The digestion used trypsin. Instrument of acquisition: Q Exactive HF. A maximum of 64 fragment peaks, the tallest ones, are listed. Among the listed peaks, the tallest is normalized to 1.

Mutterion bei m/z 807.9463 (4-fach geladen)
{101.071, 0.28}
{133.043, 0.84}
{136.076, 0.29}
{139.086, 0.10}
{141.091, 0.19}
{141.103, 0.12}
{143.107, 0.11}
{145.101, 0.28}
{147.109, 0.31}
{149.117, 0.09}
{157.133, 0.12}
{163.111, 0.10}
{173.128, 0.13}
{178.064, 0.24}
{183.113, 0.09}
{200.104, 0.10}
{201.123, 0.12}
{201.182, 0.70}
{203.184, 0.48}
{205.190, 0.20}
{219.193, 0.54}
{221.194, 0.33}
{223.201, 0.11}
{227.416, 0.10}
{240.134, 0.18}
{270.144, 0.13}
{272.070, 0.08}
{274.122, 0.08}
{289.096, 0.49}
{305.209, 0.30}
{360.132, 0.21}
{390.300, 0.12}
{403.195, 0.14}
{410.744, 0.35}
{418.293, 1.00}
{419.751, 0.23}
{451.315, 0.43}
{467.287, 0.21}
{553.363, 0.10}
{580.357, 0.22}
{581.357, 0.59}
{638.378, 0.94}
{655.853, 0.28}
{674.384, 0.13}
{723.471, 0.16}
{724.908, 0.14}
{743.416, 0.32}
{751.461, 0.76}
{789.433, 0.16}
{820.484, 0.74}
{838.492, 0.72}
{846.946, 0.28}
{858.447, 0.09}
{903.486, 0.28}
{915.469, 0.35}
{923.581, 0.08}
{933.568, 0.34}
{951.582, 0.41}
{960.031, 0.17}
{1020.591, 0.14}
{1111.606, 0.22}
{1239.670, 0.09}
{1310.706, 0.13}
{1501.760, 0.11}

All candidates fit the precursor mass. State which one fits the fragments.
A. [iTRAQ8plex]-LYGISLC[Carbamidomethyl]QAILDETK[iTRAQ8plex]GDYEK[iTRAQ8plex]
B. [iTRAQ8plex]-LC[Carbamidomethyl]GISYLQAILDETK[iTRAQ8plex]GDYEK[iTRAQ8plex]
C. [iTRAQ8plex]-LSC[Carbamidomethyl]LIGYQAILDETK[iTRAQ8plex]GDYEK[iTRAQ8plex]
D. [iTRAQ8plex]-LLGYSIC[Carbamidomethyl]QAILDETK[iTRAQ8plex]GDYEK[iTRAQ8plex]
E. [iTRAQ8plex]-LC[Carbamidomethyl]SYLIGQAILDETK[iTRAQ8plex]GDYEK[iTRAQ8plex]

Option A. Count the b and y ions that match: 20 for A, 15 for B, 15 for C, 18 for D and 15 for E.

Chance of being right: 0.99
Ion assignments: 418.293 b1+, 638.378 b3+, 133.043 C(cam) immonium, 751.461 b4+, 820.484 b5-H2O+, 838.492 b5+, 581.357 b2+, 289.096 int(C[Carbamidomethyl]Q), 451.315 y1+, 951.582 b6+, 915.469 y5+, 933.568 b6-H2O+, 743.416 y3+, 305.209 cleaved tag, 136.076 Y immonium, 846.946 y9++, 903.486 y10++, 101.071 Q immonium, 1111.606 b7+, 580.357 y2+, 360.132 int(C[Carbamidomethyl]QA), 960.031 y11++, 723.471 a4+, 789.433 y8++, 724.908 y7++, 674.384 y6++, 173.128 int(IS-CO), 1310.706 b9+, 390.300 a1+, 201.123 int(IS), 553.363 a2+, 200.104 int(QA), 1239.670 b8+, 183.113 int(IS-H2O), 858.447 y4+, 274.122 int(LC[Carbamidomethyl]), 923.581 a6+